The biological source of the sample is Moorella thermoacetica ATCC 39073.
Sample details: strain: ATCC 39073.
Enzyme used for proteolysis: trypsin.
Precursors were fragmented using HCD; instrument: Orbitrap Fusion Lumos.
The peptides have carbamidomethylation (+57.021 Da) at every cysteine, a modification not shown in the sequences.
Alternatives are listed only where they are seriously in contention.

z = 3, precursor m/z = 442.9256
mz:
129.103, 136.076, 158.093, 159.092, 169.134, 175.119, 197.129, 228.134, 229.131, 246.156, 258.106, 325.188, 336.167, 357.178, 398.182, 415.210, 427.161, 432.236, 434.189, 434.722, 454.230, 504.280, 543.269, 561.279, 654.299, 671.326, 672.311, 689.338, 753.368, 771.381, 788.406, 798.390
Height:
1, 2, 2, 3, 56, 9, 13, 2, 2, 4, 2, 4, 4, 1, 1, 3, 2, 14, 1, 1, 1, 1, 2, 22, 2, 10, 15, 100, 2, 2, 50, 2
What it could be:
* KEEPLLLTVER | tentative, 60%
Observed mass: 1325.755 Da
Peak labels:
ion	m/z
y1	175.119
y4	504.280
y1-NH3	158.093